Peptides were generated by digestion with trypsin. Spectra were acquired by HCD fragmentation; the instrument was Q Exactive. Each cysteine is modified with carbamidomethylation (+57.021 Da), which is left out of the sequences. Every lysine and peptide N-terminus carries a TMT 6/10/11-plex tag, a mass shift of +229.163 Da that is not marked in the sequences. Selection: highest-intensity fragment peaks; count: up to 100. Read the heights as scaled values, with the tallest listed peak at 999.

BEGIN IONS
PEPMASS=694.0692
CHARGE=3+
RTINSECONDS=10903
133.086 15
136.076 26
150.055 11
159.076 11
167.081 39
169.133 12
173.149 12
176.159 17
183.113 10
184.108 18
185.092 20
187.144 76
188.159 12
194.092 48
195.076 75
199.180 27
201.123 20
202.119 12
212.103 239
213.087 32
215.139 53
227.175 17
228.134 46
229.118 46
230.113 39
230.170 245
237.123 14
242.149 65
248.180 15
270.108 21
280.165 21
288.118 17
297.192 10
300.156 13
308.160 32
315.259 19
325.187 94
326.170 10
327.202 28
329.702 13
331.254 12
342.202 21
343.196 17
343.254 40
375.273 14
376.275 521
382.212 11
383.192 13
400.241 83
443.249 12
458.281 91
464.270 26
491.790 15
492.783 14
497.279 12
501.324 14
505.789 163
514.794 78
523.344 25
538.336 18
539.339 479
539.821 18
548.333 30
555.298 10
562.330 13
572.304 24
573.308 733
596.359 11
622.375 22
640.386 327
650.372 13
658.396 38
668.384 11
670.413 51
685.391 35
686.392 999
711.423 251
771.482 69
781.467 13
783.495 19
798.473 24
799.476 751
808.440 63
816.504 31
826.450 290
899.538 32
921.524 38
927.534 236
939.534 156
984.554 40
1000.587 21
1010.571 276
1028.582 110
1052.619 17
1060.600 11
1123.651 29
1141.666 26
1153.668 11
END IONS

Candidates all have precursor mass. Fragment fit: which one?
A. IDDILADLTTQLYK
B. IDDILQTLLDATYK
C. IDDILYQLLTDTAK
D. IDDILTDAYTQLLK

Candidate B. Number of matched b and y ions: 9 for A, 16 for B, 6 for C and 6 for D.

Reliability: 99%
Assigned peaks: y1 at 376.275, y2 at 539.339, y3 at 640.386, y4 at 711.423, y5 at 826.450, y6 at 939.534, y7 at 1052.619, y8 at 1153.668, b1 at 343.254, b2 at 458.281, b3 at 573.308, b4 at 686.392, b5 at 799.476, b6 at 927.534, b7 at 1028.582, b8 at 1141.666, y3-H2O at 622.375, y5-H2O at 808.440, y6-H2O at 921.524, b3-H2O at 555.298, b4-H2O at 668.384, b5-H2O at 781.467, b7-H2O at 1010.571, b8-H2O at 1123.651, a1 at 315.259, a4 at 658.396, a5 at 771.482, a6 at 899.538, a7 at 1000.587, internal TL-CO at 187.144, internal IL-CO at 199.180, internal DI-CO at 201.123, internal QT-CO at 202.119, internal QT-H2O at 212.103, internal TL at 215.139, internal IL at 227.175, internal DI at 229.118, internal QT at 230.113, internal LQ at 242.149, internal DAT-H2O at 270.108, internal DAT at 288.118, internal LDA at 300.156, internal LQT-H2O at 325.187, internal DIL at 342.202, internal LQT at 343.196, internal TLLD at 443.249, imm. Y at 136.076, tag ion at 230.170